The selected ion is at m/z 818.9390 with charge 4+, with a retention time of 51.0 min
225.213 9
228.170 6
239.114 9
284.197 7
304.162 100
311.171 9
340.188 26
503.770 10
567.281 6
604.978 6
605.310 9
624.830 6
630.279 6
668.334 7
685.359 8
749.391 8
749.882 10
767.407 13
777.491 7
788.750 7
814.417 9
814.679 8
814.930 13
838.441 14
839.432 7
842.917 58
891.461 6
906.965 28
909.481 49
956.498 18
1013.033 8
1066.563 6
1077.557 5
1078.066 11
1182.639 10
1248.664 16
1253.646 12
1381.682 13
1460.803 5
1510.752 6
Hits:
1. [Carbamidomethyl]-GTLTHTVAAPIEIVKGEEGVLNVTRPNDER [low]
2. GTLTH[Carbamidomethyl]TVAAPIEIVKGEEGVLNVTRPNDER [very low]
Ion assignments (first sequence):
225.213 9 ?
228.170 6 internal VK
239.114 9 internal TH
284.197 7 ?
304.162 100 y2
311.171 9 b3-H2O
340.188 26 internal PIE
503.770 10 b10(2+)
567.281 6 b5
604.978 6 y16(3+)
605.310 9 y16(3+) 13C
624.830 6 b12(2+)
630.279 6 y5
668.334 7 b6
685.359 8 y12(2+)
749.391 8 b7-H2O
749.882 10 y13(2+)
767.407 13 b7
777.491 7 ?
788.750 7 y21(3+)
814.417 9 y14(2+)
814.679 8 p-NH3(4+)
814.930 13 p-NH3(4+) 13C
838.441 14 b8
839.432 7 ?
842.917 58 y15(2+)
891.461 6 b9-H2O
906.965 28 y16(2+)
909.481 49 b9
956.498 18 y17(2+)
1013.033 8 y18(2+)
1066.563 6 ?
1077.557 5 y19(2+)
1078.066 11 y19(2+) 13C
1182.639 10 y21(2+)
1248.664 16 b12
1253.646 12 y23(2+)
1381.682 13 ?
1460.803 5 b14
1510.752 6 ?

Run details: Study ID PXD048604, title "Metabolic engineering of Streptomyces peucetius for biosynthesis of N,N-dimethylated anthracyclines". The analysed material came from Streptomyces peucetius subsp. caesius. Digestion enzyme: trypsin. Spectra from Q Exactive HF, fragmentation method HCD.